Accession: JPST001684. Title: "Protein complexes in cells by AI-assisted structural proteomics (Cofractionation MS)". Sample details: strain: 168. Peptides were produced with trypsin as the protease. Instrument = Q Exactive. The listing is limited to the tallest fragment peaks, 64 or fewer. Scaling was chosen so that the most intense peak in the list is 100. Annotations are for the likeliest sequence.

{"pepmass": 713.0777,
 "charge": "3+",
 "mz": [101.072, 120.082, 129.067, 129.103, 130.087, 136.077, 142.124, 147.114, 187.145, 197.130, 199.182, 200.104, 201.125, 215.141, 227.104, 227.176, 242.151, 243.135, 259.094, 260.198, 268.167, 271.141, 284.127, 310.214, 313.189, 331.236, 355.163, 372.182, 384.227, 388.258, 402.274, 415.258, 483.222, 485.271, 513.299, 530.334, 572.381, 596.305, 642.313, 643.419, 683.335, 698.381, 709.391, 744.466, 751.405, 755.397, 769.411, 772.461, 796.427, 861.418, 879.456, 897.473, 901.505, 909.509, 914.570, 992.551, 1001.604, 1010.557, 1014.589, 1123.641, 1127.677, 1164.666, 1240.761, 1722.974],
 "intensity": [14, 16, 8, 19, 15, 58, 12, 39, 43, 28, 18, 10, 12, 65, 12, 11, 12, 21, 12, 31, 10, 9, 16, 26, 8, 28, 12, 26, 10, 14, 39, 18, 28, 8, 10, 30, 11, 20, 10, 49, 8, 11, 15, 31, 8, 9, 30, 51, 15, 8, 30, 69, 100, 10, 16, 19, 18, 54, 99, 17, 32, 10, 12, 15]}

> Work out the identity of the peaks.
901.505 -> y(8); 1014.589 -> y(9); 897.473 -> b(9); 215.141 -> b(2); 1010.557 -> b(10); 772.461 -> y(7); 643.419 -> y(6); 187.145 -> a(2); 402.274 -> y(4); 147.114 -> y(1); 1127.677 -> y(10); 260.198 -> y(2); 769.411 -> b(8); 879.456 -> b(9)-H2O; 530.334 -> y(5); 197.130 -> b(2)-H2O; 483.222 -> internal PEGAQ; 331.236 -> y(3); 310.214 -> b(3)-H2O; 372.182 -> internal LEE; 243.135 -> internal LE; 596.305 -> internal PEGAQL; 992.551 -> b(10)-H2O; 129.103 -> y(1)-H2O; 199.182 -> internal LL-CO; 415.258 -> b(4); 1123.641 -> b(11); 284.127 -> internal PEG; 1722.974 -> y(16); 130.087 -> y(1)-NH3; 101.072 -> imm Q; 242.151 -> internal QL; 201.125 -> internal LS; 1240.761 -> y(11); 259.094 -> internal EE; 355.163 -> internal PEGA; 227.104 -> internal PE; 698.381 -> b(7); 227.176 -> internal LL; 200.104 -> internal AQ; 384.227 -> internal IQAA; 271.141 -> internal QAA; 129.067 -> internal GA; 313.189 -> internal AQL; 751.405 -> b(8)-H2O

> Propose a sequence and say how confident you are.
1) ITLSPEGAQLLLEEIQAALK, probability 99%

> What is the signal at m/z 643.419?
The peak at m/z 643.419 comes from y(6), that is, the last 6 residues (IQAALK), charge 1+.